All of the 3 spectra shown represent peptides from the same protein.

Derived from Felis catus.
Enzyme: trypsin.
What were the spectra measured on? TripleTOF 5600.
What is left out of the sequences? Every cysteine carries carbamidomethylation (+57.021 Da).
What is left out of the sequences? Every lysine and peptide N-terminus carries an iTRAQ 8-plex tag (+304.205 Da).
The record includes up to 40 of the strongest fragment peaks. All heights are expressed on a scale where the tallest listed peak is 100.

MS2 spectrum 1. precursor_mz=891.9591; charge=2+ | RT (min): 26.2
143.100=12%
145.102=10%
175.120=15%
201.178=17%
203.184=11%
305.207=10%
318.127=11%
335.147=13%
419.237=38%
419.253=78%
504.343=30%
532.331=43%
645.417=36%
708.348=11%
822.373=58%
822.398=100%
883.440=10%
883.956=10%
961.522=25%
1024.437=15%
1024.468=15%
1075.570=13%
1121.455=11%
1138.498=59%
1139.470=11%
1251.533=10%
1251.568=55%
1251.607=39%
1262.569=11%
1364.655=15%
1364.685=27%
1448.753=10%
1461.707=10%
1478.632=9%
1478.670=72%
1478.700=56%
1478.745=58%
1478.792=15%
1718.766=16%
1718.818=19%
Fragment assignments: y1 175.120, y2 335.147, y5 708.348, y7 822.398, y9 1024.437, y10 1138.498, y11 1251.568, y12 1364.655, b1 419.253, b2 532.331, b3 645.417, b6 961.522, b8 1075.570, b11 1448.753, y2-NH3 318.127, y10-NH3 1121.455, a2 504.343, p-NH3^2 883.440
Candidate: NIINSDGGPYICR
Estimated confidence: confident, 99%

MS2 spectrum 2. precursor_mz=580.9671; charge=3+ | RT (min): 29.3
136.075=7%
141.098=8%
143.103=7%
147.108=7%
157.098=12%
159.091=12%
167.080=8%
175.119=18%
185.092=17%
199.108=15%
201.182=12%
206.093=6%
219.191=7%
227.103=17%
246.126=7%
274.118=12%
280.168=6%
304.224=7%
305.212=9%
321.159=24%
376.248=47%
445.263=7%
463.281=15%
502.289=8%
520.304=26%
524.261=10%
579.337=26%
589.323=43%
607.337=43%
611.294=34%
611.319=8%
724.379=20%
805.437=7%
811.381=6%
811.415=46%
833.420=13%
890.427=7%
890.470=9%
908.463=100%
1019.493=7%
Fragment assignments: y1 175.119, y3 524.261, y4 611.294, y5 724.379, y6 811.415, y7 908.463, b1 376.248, b2 463.281, b3 520.304, b4 607.337, y2-NH3 321.159, y8-H2O 1019.493, b3-H2O 502.289, b4-H2O 589.323, a4 579.337, SP-CO internal 157.098, SP-H2O internal 167.080, SP internal 185.092, PE-CO internal 199.108, PE internal 227.103, SW-CO internal 246.126, SW internal 274.118, Imm-Y 136.075, Imm-W 159.091, tag ion 305.212
Candidate: ASGSPEPSISWYR
Estimated confidence: confident, 99%

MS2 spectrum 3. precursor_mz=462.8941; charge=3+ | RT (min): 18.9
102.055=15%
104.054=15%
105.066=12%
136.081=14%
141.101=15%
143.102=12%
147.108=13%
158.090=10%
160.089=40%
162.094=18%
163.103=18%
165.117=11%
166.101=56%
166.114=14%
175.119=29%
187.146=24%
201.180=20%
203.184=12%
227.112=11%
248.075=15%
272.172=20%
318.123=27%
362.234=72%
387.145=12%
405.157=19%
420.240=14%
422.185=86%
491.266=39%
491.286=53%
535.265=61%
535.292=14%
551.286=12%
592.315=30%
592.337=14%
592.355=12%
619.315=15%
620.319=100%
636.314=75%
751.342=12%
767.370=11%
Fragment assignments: y1 175.119, y3 422.185, y4 535.265, y5 636.314, b1 362.234, b3 620.319, y2-NH3 318.123, y3-NH3 405.157, Imm-E 102.055, Imm-M 104.054
Candidate: GEEMTLSCR
Estimated confidence: confident, 99%

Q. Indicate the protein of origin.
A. Neural cell adhesion molecule 2 (NCAM2, A0ABI7WEP8).

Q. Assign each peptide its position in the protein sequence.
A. GEEMTLSCR (238-246), ASGSPEPSISWYR (247-259), NIINSDGGPYICR (283-295).

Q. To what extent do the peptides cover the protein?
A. 4% coverage, from 35 of 850 residues.